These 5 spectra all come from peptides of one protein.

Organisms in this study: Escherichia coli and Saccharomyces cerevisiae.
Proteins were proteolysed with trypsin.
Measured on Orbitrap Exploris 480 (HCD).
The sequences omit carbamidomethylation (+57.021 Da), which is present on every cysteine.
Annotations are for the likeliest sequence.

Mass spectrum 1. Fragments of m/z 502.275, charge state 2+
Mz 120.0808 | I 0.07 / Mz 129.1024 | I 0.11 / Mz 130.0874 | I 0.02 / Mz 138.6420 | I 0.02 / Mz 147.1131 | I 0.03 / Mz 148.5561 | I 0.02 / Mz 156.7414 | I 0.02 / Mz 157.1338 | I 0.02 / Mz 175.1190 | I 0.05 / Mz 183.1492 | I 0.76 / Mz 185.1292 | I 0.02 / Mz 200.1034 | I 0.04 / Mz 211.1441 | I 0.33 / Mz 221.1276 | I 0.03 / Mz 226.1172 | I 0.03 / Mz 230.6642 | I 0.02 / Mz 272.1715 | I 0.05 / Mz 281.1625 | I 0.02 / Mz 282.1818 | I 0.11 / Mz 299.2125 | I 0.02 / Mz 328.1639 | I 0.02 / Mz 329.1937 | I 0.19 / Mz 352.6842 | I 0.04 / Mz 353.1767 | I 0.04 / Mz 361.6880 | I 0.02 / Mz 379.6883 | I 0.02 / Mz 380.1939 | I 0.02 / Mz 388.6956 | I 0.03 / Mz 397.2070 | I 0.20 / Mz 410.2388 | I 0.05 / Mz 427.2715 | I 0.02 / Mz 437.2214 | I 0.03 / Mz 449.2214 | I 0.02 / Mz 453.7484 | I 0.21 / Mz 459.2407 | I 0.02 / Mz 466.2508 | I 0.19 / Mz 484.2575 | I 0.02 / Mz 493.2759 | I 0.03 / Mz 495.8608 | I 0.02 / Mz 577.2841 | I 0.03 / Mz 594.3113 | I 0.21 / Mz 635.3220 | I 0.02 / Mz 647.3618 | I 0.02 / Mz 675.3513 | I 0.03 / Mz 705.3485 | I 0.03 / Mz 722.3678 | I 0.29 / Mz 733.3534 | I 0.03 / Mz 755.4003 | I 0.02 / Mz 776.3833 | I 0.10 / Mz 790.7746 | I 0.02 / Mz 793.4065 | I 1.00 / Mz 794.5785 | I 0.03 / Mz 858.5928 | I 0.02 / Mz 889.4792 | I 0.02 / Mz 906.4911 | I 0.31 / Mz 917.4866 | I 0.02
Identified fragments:
- 175.12: y1 +R
- 272.17: y2 +P
- 329.19: y3 +G
- 466.25: y4 +H
- 594.31: y5 +Q
- 722.37: y6 +Q
- 361.69: y6²⁺
- 793.41: y7 +A
- 397.21: y7²⁺
- 906.49: y8 +L
- 453.75: y8²⁺
- 211.14: b2 +PL
- 282.18: b3 +A
- 410.24: b4 +Q
- 675.35: b6 +QH
- 449.22: y4-NH3
- 577.28: y5-NH3
- 705.35: y6-NH3
- 353.18: y6-NH3²⁺
- 776.38: y7-NH3
- 388.70: y7-NH3²⁺
- 183.15: a2
- 647.36: a6
- 157.13: int LA-CO
- 185.13: int LA
- 200.10: int AQ
- 328.16: int AQQ
What it could be:
* PLAQQHGPR [near certain]

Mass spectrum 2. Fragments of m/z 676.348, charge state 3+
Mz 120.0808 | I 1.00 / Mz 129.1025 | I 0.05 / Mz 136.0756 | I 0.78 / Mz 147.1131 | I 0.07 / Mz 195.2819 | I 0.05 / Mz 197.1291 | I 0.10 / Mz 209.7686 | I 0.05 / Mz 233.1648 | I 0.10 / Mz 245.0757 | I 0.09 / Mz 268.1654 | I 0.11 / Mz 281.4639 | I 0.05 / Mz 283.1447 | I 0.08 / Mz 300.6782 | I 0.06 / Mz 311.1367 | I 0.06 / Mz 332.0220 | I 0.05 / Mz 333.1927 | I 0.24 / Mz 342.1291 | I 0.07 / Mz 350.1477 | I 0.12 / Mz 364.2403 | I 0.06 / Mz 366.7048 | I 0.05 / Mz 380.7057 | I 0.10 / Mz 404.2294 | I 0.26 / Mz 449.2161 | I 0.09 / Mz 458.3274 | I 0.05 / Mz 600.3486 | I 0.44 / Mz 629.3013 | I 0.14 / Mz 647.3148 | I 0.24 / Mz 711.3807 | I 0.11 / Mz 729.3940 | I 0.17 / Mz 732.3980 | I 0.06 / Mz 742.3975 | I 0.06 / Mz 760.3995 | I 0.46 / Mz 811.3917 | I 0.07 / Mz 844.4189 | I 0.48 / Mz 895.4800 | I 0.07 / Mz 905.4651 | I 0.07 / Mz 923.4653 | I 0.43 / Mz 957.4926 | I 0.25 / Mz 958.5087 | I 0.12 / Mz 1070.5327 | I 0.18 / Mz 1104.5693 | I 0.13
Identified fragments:
- 147.11: y1 +K
- 333.19: y2 +W
- 404.23: y3 +A
- 600.35: y5 +PV
- 300.68: y5²⁺
- 729.39: y6 +E
- 844.42: y7 +D
- 957.49: y8 +L
- 1104.57: y9 +F
- 350.15: b3 +PDH
- 647.31: b6 +PTV
- 760.40: b7 +L
- 380.71: b7²⁺
- 923.47: b8 +Y
- 1070.53: b9 +F
- 129.10: y1-H2O
- 711.38: y6-H2O
- 629.30: b6-H2O
- 742.40: b7-H2O
- 905.47: b8-H2O
- 197.13: int PV
- 245.08: int DE
- 268.17: int PVA
- 283.14: int YF-CO
- 311.14: int YF
- 342.13: int DEP
- 120.08: imm. F
- 136.08: imm. Y
What it could be:
* PDHPTVLYFLDEPVAWK [near certain]

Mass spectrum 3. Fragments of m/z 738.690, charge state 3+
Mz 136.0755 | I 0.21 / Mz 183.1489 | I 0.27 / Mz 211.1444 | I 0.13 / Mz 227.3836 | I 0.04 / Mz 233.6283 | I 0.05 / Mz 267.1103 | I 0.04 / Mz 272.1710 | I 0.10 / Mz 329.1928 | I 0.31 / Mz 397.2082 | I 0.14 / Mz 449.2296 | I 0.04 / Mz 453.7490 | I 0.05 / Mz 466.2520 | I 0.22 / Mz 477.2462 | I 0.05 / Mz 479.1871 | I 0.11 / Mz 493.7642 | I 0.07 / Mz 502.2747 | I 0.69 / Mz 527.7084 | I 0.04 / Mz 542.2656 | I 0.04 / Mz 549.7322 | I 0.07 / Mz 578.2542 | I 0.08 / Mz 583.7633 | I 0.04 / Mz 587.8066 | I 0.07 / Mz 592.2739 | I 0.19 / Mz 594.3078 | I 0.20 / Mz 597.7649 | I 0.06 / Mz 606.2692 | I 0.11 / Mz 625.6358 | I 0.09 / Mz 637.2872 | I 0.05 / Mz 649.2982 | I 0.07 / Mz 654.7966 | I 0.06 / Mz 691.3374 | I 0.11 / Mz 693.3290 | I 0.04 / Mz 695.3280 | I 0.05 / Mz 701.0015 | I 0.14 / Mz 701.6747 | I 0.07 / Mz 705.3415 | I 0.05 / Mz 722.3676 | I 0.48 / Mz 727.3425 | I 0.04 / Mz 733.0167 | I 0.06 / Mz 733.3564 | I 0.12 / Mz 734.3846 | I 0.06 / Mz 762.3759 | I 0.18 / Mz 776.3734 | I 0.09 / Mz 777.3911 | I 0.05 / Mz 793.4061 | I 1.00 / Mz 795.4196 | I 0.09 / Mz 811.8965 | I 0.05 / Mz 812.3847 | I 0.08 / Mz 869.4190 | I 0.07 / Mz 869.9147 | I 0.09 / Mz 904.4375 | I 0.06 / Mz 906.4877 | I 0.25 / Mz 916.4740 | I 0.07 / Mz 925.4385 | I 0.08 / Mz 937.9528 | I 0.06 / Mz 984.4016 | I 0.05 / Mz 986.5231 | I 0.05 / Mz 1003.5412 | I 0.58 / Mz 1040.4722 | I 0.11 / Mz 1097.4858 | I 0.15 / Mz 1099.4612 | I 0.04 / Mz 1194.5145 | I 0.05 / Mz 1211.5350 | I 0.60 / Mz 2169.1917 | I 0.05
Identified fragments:
- 272.17: y2 +PR
- 329.19: y3 +G
- 466.25: y4 +H
- 233.63: y4²⁺
- 594.31: y5 +Q
- 722.37: y6 +Q
- 793.41: y7 +A
- 397.21: y7²⁺
- 906.49: y8 +L
- 453.75: y8²⁺
- 1003.54: y9 +P
- 502.27: y9²⁺
- 587.81: y11²⁺ +GN
- 811.90: y15²⁺
- 869.42: y16²⁺ +D
- 937.95: y17²⁺ +H
- 625.64: y17³⁺
- 701.00: y19³⁺ +PE
- 211.14: b2 +LP
- 477.25: b4 +EH
- 592.27: b5 +D
- 691.34: b6 +V
- 762.38: b7 +A
- 925.44: b8 +Y
- 1040.47: b9 +D
- 1097.49: b10 +G
- 1211.54: b11 +N
- 606.27: b11²⁺
- 654.80: b12²⁺ +P
- 449.23: y4-NH3
- 705.34: y6-NH3
- 776.37: y7-NH3
- 986.52: y9-NH3
- 493.76: y9-NH3²⁺
- 1194.51: b11-NH3
- 183.15: a2
- 734.38: a7
- 733.02: p-NH3³⁺
- 267.11: int EH
- 479.19: int PEHD
- 578.25: int PEHDV
- 649.30: int PEHDVA
- 136.08: imm. Y
- 733.36: p-NH3³⁺ isotope
- 869.91: y16²⁺ isotope
What it could be:
* LPEHDVAYDGNPLAQQHGPR [very likely]

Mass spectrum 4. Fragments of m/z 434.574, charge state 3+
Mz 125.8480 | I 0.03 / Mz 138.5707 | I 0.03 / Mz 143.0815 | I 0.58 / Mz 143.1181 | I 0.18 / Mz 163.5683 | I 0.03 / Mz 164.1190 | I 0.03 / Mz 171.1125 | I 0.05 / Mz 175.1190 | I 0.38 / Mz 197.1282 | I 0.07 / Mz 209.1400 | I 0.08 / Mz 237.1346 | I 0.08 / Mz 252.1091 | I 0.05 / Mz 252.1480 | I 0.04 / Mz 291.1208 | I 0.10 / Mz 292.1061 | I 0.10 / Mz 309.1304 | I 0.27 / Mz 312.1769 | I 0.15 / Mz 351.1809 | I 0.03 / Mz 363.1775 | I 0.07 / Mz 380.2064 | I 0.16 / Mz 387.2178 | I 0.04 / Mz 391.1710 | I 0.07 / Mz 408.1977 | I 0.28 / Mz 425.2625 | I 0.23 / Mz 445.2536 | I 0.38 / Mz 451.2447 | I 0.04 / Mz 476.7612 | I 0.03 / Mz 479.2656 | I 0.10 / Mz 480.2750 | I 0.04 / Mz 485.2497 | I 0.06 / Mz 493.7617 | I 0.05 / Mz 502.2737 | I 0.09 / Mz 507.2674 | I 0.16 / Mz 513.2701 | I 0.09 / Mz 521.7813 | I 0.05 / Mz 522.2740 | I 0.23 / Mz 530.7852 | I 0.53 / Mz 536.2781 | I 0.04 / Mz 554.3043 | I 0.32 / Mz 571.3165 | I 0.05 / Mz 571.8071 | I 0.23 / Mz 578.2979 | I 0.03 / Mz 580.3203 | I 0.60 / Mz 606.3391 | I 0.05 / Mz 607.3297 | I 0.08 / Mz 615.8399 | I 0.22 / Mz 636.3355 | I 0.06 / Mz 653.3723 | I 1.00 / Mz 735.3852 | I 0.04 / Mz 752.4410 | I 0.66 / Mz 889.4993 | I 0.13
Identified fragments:
- 175.12: y1 +R
- 312.18: y2 +H
- 425.26: y3 +L
- 554.30: y4 +E
- 653.37: y5 +V
- 752.44: y6 +V
- 889.50: y7 +H
- 445.25: y7²⁺
- 502.27: y8²⁺ +N
- 530.79: y9²⁺ +G
- 580.32: y10²⁺ +V
- 387.22: y10³⁺
- 615.84: y11²⁺ +A
- 143.08: b2 +AA
- 493.76: y8-NH3²⁺
- 521.78: y9-H2O²⁺
- 522.27: y9-NH3²⁺
- 571.32: y10-H2O²⁺
- 571.81: y10-NH3²⁺
- 607.33: y11-NH3²⁺
- 143.12: int AV-CO
- 171.11: int AV
- 209.14: int HV-CO
- 237.13: int HV
- 252.11: int NH
- 309.13: int GNH
- 408.20: int VGNH
What it could be:
* AAVGNHVVELHR [near certain]

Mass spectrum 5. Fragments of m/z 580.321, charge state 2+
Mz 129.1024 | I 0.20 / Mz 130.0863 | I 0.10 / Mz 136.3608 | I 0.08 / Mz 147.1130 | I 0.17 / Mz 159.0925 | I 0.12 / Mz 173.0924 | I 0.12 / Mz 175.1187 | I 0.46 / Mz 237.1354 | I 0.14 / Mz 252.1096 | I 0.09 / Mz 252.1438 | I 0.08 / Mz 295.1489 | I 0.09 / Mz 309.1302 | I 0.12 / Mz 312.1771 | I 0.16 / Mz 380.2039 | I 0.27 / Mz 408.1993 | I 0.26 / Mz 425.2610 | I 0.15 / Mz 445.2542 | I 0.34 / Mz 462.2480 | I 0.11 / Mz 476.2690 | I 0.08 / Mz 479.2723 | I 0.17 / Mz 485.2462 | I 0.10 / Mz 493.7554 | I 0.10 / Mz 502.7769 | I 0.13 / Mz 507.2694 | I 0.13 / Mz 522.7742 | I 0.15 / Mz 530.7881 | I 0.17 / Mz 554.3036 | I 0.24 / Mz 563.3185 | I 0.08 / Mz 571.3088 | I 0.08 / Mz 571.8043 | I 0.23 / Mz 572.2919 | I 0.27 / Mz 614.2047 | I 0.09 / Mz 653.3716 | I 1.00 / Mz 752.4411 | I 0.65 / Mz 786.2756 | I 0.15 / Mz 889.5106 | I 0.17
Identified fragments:
- 175.12: y1 +R
- 312.18: y2 +H
- 425.26: y3 +L
- 554.30: y4 +E
- 653.37: y5 +V
- 752.44: y6 +V
- 445.25: y7²⁺ +H
- 530.79: y9²⁺ +GN
- 408.20: b4
- 507.27: b5 +V
- 295.15: y2-NH3
- 493.76: y8-NH3²⁺
- 129.10: a2
- 380.20: a4
- 479.27: a5
- 571.31: p-H2O²⁺
- 571.80: p-NH3²⁺
- 237.14: int HV
- 252.11: int NH
- 309.13: int GNH
What it could be:
* VGNHVVELHR [near certain]

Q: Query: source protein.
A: Ribosomal small subunit pseudouridine synthase A (rsuA, P0AA45, Escherichia coli).

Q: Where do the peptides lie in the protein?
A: LPEHDVAYDGNPLAQQHGPR (42-61), PLAQQHGPR (53-61), PDHPTVLYFLDEPVAWK (78-94), AAVGNHVVELHR (191-202), VGNHVVELHR (193-202).

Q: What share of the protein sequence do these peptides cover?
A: In residues: 49 of 231, or 21%.